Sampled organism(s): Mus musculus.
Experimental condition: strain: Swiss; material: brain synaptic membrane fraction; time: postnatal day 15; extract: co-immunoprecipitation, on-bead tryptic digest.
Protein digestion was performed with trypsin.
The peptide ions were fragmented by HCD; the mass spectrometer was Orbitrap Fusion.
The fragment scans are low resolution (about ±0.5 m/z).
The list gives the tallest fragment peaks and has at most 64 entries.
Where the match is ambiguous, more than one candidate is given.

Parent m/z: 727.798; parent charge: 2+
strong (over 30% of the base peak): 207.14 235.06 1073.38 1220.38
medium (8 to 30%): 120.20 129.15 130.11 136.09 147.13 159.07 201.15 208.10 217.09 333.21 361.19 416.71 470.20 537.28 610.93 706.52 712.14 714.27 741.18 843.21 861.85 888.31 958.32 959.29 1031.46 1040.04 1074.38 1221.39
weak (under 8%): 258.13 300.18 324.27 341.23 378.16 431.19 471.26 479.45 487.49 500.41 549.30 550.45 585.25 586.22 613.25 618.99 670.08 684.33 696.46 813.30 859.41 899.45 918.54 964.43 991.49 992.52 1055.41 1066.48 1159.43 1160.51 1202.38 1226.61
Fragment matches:
- 147.13: y1 +K
- 333.21: y2 +W
- 470.20: y3 +H
- 585.25: y4 +D
- 714.27: y5 +E
- 843.21: y6 +E
- 958.32: y7 +D
- 1073.38: y8 +D
- 537.28: y8^2+
- 1220.38: y9 +F
- 610.93: y9^2+
- 684.33: y10^2+ +F
- 235.06: b2 +SF
- 741.18: b6
- 129.15: y1-H2O
- 1055.41: y8-H2O
- 1202.38: y9-H2O
- 217.09: b2-H2O
- 207.14: a2
- 120.20: Imm-F
- 159.07: Imm-W
- 471.26: y3 iso1
- 959.29: y7 iso1
- 1074.38: y8 iso1
- 1221.39: y9 iso1
Peptide matches:
1. SFFDDEEDHWK	99%
Theoretical neutral mass: 1453.5786 Da
Cleavages seen: 10 of 10
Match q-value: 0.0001
Protein match: Kinesin-like protein KIF3B (Kif3b, Q61771)
Species: Mus musculus
Order not fixed by the main ion series: none